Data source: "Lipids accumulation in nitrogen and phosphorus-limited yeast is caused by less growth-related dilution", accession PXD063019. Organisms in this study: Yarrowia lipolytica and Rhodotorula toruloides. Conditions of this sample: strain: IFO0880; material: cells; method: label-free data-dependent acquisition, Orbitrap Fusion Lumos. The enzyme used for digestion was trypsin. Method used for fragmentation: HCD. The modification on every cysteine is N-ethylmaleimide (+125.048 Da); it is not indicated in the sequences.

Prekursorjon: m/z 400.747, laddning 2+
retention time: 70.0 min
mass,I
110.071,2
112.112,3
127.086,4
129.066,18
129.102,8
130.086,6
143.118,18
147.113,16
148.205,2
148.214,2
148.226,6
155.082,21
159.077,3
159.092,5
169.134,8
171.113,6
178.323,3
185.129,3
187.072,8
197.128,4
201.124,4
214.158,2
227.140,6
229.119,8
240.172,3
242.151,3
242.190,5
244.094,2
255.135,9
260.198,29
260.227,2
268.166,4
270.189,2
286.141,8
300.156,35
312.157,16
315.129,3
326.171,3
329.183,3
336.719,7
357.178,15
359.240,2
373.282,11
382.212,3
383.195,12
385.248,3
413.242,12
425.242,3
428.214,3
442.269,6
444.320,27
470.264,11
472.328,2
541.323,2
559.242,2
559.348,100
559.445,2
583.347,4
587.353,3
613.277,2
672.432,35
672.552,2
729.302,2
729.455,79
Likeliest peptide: AGIDALLK (very strong, 99%)
Intensity explained: 73%
Bond coverage: 7 of 7
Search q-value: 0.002
Measured neutral mass: 799.479 Da
Stretches of unproven order: none
Peak assignments: y1 +K = 147.113 | y2 +L = 260.198 | y3 +L = 373.282 | y4 +A = 444.320 | y5 +D = 559.348 | y6 +I = 672.432 | y6²⁺ = 336.719 | y7 +G = 729.455 | b2 +AG = 129.066 | b3 +I = 242.151 | b4 +D = 357.178 | b5 +A = 428.214 | y1-H2O = 129.102 | y1-NH3 = 130.086 | a3 = 214.158 | a4 = 329.183 | int(GI-CO) = 143.118 | int(DA-CO) = 159.077 | int(GI) = 171.113 | int(AL) = 185.129 | int(DA) = 187.072 | int(ID-CO) = 201.124 | int(ID) = 229.119 | int(GID) = 286.141 | int(IDA) = 300.156 | int(IDAL) = 413.242